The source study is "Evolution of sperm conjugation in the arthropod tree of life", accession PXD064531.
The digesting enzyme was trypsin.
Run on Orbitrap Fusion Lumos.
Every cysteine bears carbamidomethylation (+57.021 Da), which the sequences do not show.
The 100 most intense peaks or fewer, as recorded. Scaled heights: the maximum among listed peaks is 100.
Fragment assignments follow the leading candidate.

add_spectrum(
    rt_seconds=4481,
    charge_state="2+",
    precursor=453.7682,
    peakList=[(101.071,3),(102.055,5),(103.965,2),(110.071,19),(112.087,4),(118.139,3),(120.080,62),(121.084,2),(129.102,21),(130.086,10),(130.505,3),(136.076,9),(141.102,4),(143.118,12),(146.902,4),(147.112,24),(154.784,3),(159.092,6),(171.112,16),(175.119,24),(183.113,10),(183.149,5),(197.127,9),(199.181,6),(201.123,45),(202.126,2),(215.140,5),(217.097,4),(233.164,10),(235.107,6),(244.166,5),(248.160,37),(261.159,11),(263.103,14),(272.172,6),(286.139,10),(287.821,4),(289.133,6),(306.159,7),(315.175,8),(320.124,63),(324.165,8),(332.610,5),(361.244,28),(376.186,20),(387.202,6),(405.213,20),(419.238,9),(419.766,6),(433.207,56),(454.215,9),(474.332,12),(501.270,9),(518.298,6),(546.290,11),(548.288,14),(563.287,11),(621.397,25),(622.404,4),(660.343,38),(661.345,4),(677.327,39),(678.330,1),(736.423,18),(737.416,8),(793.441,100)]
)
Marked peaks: 147.112 y1, 248.160 y2, 361.244 y3, 474.332 y4, 621.397 y5, 736.423 y6, 793.441 y7, 171.112 b2, 286.139 b3, 433.207 b4, 546.290 b5, 129.102 y1-H2O, 130.086 y1-NH3, 143.118 a2, 405.213 a4, 518.298 a5, 197.127 int(IT-H2O), 215.140 int(IT), 233.164 int(FL-CO), 235.107 int(DF-CO), 261.159 int(FL), 263.103 int(DF), 320.124 int(GDF), 376.186 int(DFL), 120.080 Imm-F, 121.084 Imm-F isotope, 622.404 y5 isotope
Peptide matches:
1. LGDFLITK (prob. 85%)
2. IGDFLITK (prob. 15%)
Elemental formula: C43H71N9O12; Bond coverage: 7 of 7